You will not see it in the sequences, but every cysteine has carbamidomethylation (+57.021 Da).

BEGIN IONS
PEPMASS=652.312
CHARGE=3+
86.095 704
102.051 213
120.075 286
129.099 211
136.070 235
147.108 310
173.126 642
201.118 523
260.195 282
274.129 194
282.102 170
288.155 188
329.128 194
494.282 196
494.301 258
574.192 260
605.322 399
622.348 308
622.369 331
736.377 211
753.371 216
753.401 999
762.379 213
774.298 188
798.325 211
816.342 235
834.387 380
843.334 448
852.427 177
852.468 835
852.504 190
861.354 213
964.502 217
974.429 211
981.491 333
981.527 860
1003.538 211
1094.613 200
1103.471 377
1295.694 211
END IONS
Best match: SLSPDCGGSIEVMQSFLK (secure, 99%)
Mods: only the fixed ones
Theoretical neutral mass: 1953.9176 Da
Explained intensity: 57%
Bond coverage: 9 of 17
Source protein: WD repeat-containing protein 36 (WDR36, Q8NI36)
Protein's organism: Homo sapiens
Measured neutral mass: 1953.914 Da
Peak assignments: 86.095 = imm. L/I, 173.126 = a2, 260.195 = y2, 288.155 = b3, 494.301 = y4, 574.192 = PDCGGS internal, 605.322 = y5-NH3, 622.348 = y5, 736.377 = y6-NH3, 753.401 = y6, 774.298 = b8, 834.387 = y15 2+, 843.334 = b9-H2O, 852.468 = y7, 861.354 = b9, 974.429 = b10, 981.491 = y8, 1094.613 = y9, 1103.471 = b11

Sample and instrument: Origin (species): Homo sapiens. Conditions of this sample: strain: 414C2 induced pluripotent stem cell line; material: cells. Protease for the digest: trypsin. Run on TripleTOF 5600.